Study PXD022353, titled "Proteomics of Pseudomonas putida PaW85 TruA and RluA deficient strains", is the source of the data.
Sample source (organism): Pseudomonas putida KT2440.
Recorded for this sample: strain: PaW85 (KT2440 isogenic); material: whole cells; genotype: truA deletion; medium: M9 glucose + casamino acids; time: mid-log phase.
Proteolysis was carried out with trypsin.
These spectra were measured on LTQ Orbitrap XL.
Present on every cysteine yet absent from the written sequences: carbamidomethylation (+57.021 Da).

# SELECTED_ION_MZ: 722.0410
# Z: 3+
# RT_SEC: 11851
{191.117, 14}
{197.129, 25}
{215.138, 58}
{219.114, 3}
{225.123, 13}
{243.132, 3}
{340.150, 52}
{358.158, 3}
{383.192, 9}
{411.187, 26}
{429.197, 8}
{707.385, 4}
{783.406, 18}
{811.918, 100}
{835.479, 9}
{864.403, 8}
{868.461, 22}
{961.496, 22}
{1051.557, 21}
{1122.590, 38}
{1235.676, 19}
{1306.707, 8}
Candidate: EIDALGGAMALATDKSGIQFR 99%
Modified residues: none | Molecular formula: C93H154N26O31S | From protein: tRNA uridine 5-carboxymethylaminomethyl modification enzyme MnmG (mnmG, Q88RW8) | Species: Pseudomonas putida | Neutral mass: 2163.101 Da | Stretches of unproven order: E1-I2, G7-M9, T13-D14, S16-R21
Peak annotations: {"a2": 215.138, "b2-H2O": 225.123, "b2": 243.132, "b3-H2O": 340.150, "b3": 358.158, "b4-H2O": 411.187, "b4": 429.197, "y6": 707.385, "y15 2+": 783.406, "y16 2+": 811.918, "y7": 835.479, "y17 2+": 868.461, "y19 2+": 961.496, "y9": 1051.557, "y10": 1122.590, "y11": 1235.676, "y12": 1306.707}